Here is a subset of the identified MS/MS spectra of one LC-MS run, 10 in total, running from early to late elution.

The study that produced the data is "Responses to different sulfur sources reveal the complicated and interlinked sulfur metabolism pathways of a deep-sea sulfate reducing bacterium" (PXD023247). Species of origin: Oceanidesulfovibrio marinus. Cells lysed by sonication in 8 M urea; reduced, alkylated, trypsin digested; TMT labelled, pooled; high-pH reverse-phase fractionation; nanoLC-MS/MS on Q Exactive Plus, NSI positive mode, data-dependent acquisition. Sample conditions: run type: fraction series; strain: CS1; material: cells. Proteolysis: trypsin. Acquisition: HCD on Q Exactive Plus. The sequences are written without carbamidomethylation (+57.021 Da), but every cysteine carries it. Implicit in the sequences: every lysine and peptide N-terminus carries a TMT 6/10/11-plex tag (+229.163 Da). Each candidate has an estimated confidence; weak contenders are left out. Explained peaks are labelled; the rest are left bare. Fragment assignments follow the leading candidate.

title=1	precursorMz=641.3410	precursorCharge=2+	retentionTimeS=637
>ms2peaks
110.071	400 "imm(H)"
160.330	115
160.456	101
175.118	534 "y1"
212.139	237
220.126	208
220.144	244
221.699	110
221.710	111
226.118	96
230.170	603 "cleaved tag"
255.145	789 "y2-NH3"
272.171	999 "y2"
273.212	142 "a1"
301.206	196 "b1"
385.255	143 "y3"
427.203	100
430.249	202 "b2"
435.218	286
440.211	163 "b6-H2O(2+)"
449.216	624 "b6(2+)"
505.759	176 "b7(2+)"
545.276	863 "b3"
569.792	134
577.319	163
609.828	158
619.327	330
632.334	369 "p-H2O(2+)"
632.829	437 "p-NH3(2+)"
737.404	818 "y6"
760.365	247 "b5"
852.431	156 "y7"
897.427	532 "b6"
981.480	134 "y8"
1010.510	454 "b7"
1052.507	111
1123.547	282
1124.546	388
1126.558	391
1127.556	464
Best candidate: AEDNTHIPR, high
Matched intensity: 69%
Bonds covered: 7 of 8
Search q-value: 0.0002

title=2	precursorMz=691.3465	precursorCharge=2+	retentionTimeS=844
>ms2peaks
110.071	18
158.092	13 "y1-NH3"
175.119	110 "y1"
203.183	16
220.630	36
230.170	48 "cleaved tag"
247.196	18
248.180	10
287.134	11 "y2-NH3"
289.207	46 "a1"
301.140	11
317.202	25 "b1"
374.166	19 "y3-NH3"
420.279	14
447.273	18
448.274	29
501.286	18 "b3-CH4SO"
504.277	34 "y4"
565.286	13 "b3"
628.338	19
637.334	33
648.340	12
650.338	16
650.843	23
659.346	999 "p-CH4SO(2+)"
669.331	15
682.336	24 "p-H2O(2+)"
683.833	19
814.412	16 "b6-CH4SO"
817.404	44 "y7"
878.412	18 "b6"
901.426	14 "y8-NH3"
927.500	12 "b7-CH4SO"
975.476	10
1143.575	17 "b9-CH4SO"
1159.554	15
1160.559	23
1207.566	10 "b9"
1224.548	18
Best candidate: SM[+15.9949]TPSELSER, fairly high
Matched intensity: 80%
Bonds covered: 4 of 9
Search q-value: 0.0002
Organism: Oceanidesulfovibrio marinus

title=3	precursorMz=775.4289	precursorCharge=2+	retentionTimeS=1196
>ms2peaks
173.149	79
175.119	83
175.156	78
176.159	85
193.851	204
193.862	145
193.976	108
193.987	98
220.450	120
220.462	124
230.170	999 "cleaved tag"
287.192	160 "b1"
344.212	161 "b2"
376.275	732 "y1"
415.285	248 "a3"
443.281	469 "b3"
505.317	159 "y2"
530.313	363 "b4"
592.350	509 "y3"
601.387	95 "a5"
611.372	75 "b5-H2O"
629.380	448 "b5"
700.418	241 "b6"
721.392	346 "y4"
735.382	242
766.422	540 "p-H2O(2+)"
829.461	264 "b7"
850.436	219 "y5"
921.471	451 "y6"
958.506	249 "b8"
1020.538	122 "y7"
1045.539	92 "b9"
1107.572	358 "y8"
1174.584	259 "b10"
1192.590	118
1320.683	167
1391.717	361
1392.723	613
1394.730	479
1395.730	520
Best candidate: GGVSVAEESEK, high
Matched intensity: 68%
Bonds covered: 10 of 10
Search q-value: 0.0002

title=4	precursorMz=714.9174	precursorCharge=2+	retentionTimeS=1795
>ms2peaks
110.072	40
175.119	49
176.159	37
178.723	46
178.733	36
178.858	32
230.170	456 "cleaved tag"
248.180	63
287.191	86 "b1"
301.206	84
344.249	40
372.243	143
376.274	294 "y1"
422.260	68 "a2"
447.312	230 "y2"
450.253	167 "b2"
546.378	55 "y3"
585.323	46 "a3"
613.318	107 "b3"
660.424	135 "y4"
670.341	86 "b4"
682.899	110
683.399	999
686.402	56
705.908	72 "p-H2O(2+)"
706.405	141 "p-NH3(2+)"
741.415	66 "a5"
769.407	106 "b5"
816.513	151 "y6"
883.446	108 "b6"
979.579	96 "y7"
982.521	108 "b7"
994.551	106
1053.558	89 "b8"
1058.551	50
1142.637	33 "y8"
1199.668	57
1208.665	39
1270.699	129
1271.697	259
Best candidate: GYYGVNVAK, high
Matched intensity: 53%
Bonds covered: 8 of 8
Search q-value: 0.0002

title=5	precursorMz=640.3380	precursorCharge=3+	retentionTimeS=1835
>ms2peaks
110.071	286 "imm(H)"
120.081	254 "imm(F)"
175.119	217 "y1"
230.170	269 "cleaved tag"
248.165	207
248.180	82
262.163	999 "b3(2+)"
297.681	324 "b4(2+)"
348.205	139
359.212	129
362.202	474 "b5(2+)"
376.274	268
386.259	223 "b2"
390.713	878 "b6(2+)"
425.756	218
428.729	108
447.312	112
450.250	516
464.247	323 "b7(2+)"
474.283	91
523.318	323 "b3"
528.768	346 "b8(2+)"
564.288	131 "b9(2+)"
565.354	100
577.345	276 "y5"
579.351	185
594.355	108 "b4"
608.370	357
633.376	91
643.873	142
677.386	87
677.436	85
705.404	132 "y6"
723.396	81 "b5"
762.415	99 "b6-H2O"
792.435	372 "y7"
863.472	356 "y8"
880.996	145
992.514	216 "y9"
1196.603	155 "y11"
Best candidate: GVHAEGFEASQGFVVR, high
Matched intensity: 69%
Bonds covered: 11 of 15
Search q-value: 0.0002
Organism: Oceanidesulfovibrio marinus

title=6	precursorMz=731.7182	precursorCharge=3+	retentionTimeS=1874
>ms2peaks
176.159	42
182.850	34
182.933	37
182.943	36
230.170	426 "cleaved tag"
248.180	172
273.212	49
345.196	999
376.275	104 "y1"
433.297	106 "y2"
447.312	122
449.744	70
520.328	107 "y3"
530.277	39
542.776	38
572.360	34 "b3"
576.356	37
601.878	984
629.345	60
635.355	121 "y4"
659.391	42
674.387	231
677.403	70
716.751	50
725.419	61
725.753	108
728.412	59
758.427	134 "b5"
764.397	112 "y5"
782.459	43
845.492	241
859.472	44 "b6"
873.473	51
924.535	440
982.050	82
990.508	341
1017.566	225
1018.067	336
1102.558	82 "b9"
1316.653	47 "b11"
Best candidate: QITADTGADVDIEDSGK, fairly high
Matched intensity: 21%
Bonds covered: 10 of 16
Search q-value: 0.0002
Organism: Oceanidesulfovibrio marinus

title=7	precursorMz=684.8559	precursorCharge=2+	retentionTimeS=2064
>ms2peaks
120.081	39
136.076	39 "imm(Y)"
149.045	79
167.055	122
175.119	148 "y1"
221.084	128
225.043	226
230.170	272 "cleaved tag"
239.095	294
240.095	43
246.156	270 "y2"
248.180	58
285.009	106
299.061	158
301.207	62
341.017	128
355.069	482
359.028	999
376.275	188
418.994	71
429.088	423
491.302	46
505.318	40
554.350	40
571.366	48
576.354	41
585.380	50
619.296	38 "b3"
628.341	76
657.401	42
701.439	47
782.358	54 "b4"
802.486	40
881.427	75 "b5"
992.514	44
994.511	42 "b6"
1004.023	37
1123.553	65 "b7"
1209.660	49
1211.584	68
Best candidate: MEEYVLEAR, fairly high
Matched intensity: 19%
Bonds covered: 6 of 8
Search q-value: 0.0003
Organism: Oceanidesulfovibrio marinus

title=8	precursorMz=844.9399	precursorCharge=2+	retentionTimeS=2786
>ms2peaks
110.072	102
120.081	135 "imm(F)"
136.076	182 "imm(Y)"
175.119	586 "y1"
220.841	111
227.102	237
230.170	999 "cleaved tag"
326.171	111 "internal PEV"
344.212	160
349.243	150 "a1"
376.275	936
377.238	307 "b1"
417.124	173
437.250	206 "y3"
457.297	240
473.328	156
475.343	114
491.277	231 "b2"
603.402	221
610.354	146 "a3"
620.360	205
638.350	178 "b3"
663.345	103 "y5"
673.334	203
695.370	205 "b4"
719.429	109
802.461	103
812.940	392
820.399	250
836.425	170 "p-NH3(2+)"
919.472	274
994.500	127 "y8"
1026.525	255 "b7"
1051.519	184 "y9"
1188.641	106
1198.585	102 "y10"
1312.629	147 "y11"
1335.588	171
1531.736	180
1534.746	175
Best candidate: FNFGPYAPEVYR, high
Matched intensity: 49%
Bonds covered: 7 of 11
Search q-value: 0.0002
Organism: Oceanidesulfovibrio marinus

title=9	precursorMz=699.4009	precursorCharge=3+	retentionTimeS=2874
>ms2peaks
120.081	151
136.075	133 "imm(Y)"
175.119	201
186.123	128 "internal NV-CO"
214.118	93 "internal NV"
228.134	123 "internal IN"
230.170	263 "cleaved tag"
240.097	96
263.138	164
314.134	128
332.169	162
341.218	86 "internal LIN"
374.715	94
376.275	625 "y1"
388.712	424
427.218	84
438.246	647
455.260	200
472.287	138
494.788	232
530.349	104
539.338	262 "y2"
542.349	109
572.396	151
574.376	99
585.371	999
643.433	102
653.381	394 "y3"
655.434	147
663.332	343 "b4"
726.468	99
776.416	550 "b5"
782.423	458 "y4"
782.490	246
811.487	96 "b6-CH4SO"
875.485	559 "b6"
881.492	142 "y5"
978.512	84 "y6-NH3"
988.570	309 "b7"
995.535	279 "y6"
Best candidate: M[+15.9949]TNAIVLINVENYK, high
Matched intensity: 51%
Bonds covered: 10 of 13
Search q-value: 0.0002
Organism: Oceanidesulfovibrio marinus

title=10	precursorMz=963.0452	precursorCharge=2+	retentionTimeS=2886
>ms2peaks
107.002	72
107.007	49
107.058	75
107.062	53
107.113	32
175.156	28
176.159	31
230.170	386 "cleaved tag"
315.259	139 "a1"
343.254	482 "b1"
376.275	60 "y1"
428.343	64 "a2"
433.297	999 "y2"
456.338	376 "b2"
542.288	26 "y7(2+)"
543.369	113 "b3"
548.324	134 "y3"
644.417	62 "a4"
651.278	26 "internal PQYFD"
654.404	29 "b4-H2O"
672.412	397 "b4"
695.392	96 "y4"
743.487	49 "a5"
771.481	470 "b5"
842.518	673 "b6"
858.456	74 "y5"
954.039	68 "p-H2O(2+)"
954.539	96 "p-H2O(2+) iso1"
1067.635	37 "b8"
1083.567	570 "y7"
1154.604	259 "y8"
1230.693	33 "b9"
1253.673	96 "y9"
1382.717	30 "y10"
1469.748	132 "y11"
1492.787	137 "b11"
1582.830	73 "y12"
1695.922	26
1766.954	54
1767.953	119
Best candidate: LISEVAPQYFDGK, high
Matched intensity: 92%
Bonds covered: 11 of 12
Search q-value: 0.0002
Organism: Oceanidesulfovibrio marinus